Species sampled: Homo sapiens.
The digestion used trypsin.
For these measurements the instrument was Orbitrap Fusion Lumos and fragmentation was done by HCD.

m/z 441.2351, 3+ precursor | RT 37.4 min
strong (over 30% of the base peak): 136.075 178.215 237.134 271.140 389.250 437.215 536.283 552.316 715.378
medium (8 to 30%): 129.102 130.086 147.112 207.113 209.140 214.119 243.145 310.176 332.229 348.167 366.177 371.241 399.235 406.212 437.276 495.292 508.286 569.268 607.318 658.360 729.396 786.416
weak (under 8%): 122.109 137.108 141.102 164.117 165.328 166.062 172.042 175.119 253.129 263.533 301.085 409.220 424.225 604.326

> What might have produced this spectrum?
HVEAVAYYK[GG]K 0.99

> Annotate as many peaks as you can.
129.102  y1-H2O
130.086  y1-NH3
136.075  Imm-Y
147.112  y1
209.140  a2
237.134  b2
348.167  b3-H2O
366.177  b3
371.241  y2-H2O
389.250  y2
406.212  internal YK[GG]
409.220  a4
437.215  b4
508.286  a5
536.283  b5
552.316  y3
607.318  b6
715.378  y4
786.416  y5

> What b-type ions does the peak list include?
b2, b3, b4, b5 and b6.

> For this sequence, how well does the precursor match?
Theory gives m/z 441.2348; the error is then +0.6 ppm.